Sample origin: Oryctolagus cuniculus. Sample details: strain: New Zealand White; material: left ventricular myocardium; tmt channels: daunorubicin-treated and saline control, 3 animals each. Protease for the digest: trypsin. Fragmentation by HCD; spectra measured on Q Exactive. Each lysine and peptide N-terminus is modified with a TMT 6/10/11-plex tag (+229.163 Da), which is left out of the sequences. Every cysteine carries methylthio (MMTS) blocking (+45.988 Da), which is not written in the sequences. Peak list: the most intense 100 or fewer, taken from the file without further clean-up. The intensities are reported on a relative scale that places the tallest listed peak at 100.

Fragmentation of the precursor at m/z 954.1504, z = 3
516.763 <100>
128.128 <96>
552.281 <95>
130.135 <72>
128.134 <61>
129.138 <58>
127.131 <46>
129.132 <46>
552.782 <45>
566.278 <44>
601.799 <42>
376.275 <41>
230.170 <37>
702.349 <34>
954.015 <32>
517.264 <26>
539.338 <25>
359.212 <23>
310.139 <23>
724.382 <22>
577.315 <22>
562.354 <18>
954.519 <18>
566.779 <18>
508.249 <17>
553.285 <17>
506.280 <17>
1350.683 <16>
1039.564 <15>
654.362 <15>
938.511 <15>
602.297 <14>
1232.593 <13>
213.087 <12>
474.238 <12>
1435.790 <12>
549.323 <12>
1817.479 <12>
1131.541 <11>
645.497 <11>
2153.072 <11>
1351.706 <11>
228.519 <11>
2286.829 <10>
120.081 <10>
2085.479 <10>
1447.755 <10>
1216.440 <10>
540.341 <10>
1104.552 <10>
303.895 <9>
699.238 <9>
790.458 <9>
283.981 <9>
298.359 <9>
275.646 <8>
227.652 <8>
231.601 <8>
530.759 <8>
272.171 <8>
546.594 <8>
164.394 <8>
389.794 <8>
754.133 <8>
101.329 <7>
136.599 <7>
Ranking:
#1 DEIDQM[Oxidation]FAAFPPDVTGNLDYK [0.90]
Formula: C123[13C]8H196N26[15N]2O41S
Calculated monoisotopic mass: 2859.4043 Da
Matched intensity: 44%
Cleavages seen: 8 of 20
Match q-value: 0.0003
Protein: Myosin regulatory light chain 2, ventricular/cardiac muscle isoform (MYL2, Q7M2V4)
Residues: 133-153
Protein's organism: Oryctolagus cuniculus
Peak assignments: 120.081 is F immonium, 127.131 is reporter ion, 128.128 is reporter ion, 128.134 is reporter ion, 129.132 is reporter ion, 129.138 is reporter ion, 130.135 is reporter ion, 230.170 is whole tag, 310.139 is int. PPD, 376.275 is y_1, 474.238 is b_2, 539.338 is y_2, 540.341 is y_2 isotope, 654.362 is y_3, 702.349 is b_4, 724.382 is y_11^2, 938.511 is y_6, 1039.564 is y_7, 1131.541 is b_8-64, 1447.755 is y_11